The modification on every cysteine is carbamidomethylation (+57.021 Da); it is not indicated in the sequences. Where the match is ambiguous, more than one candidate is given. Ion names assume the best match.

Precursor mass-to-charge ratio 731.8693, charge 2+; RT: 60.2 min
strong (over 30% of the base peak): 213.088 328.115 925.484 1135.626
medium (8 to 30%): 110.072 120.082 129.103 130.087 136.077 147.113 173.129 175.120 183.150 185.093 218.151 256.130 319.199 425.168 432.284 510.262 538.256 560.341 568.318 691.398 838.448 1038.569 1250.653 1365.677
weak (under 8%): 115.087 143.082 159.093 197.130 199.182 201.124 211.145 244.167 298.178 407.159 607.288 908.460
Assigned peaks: 147.113 is y_1, 218.151 is y_2, 319.199 is y_3, 432.284 is y_4, 560.341 is y_5, 838.448 is y_7, 925.484 is y_8, 1038.569 is y_9, 1135.626 is y_10, 568.318 is y_10++, 1250.653 is y_11, 1365.677 is y_12, 213.088 is b_2, 328.115 is b_3, 425.168 is b_4, 538.256 is b_5, 129.103 is y_1-H2O, 130.087 is y_1-NH3, 201.124 is y_2-NH3, 908.460 is y_8-NH3, 407.159 is b_4-H2O, 185.093 is a_2, 510.262 is a_5, 183.150 is internal PI-CO, 211.145 is internal PI, 298.178 is internal PIS, 120.082 is imm F
Plausible peptides: {"PDDPISFMQLTAK": "secure, 99%"}
Mods: none
Molecular formula: C65H103N15O21S
Theoretical neutral mass: 1461.7174 Da
Mass error: +4.6 ppm
Source protein: Coatomer subunit beta (COPB1, P53618)
Taxon: Homo sapiens
Measured neutral mass: 1461.724 Da
Order taken from the database: F7-M8

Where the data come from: organism=Homo sapiens. The fragmentation method was HCD.